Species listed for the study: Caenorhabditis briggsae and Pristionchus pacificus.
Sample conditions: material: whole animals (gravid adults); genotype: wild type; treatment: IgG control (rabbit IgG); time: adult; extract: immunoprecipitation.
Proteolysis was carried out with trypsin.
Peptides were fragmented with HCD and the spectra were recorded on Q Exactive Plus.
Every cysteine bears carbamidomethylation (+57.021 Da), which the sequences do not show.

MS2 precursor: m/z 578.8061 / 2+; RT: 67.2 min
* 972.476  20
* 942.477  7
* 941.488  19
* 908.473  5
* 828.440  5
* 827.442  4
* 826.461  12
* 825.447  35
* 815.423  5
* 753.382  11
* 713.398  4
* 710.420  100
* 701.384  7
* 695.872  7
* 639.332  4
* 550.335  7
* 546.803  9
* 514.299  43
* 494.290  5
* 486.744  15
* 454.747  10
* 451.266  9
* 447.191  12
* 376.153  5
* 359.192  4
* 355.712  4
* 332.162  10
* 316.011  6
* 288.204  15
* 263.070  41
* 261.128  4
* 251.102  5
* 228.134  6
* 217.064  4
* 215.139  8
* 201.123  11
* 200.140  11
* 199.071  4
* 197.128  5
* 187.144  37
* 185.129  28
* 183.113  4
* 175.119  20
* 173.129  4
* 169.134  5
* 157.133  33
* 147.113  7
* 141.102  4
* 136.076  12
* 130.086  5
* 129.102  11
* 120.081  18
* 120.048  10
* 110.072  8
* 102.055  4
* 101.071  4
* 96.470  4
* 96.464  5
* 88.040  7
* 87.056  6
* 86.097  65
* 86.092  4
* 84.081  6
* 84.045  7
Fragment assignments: imm(E-H2O) = 84.045 | imm(L/I) = 86.097 | imm(D) = 88.040 | imm(E) = 102.055 | a2+ = 157.133 | int PV-CO = 169.134 | y1+ = 175.119 | b2+ = 185.129 | int PV = 197.128 | int LM(ox) = 261.128 | int M(ox)D = 263.070 | y2+ = 288.204 | b3+ = 332.162 | y6++ = 355.712 | int LM(ox)D = 376.153 | b4+ = 447.191 | y8-CH4SO++ = 454.747 | y8++ = 486.744 | y4+ = 514.299 | precursor-CH4SO++ = 546.803 | y6+ = 710.420 | y7+ = 825.447 | y8+ = 972.476
Likeliest peptide: ALM(ox)DPVPEIR
Match confidence: high, 99%
Lower-ranked matches: none
PTMs: oxidation on M3
Calculated mass: 1155.5958 Da
Error: +1.6 ppm
Bond coverage: 6 of 9
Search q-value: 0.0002
Source protein: Gcn-1 (WBGene00092102, A0A2A6BR36)
Residues: 1659-1668
Neutral mass: 1155.598 Da
Order not shown by the fragments: A1-L2, P5-V6, P7-E8